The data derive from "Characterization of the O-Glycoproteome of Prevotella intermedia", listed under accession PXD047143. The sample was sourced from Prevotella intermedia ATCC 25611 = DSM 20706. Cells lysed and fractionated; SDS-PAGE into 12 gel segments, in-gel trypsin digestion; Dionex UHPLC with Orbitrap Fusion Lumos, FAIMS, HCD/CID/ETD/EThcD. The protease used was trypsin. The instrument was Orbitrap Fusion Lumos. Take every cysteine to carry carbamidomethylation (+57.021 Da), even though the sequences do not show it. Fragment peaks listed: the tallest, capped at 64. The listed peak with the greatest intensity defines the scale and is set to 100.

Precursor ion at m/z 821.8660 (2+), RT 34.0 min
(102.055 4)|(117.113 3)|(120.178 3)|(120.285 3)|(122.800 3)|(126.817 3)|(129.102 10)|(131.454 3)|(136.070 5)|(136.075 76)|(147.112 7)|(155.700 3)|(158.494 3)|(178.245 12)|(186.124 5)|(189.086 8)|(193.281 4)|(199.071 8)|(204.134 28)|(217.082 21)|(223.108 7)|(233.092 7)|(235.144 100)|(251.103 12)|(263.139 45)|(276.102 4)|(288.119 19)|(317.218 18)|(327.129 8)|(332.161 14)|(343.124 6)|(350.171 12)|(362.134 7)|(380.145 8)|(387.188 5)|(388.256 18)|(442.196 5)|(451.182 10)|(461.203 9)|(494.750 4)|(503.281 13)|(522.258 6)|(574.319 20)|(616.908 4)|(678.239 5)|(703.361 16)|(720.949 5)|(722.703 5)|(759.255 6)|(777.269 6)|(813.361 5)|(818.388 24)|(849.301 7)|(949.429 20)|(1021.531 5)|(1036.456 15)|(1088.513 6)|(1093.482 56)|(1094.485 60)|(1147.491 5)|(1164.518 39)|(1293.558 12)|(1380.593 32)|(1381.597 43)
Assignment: VYSEAGSMDEADALGK
Confidence: 0.99
Theoretical neutral mass: 1641.7192 Da | Precursor mass error: -1.1 ppm | Matched intensity: 86% | Bond coverage: 14 of 15 | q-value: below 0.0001
Peak annotations:
* 147.112 = y1
* 204.134 = y2
* 317.218 = y3
* 388.256 = y4
* 503.281 = y5
* 574.319 = y6
* 703.361 = y7
* 818.388 = y8
* 949.429 = y9
* 1036.456 = y10
* 1093.482 = y11
* 1164.518 = y12
* 1293.558 = y13
* 1380.593 = y14
* 263.139 = b2
* 350.171 = b3
* 129.102 = y1-H2O
* 186.124 = y2-H2O
* 1147.491 = y12-NH3
* 332.161 = b3-H2O
* 461.203 = b4-H2O
* 235.144 = a2
* 189.086 = internal-SE-CO
* 199.071 = internal-SE-H2O
* 217.082 = internal-SE
* 223.108 = internal-YS-CO
* 233.092 = internal-YS-H2O
* 251.103 = internal-YS
* 276.102 = internal-GSM
* 288.119 = internal-SEA
* 362.134 = internal-YSE-H2O
* 380.145 = internal-YSE
* 451.182 = internal-YSEA
* 102.055 = immonium E
* 136.075 = immonium Y
* 1094.485 = y11+i
* 1381.597 = y14+i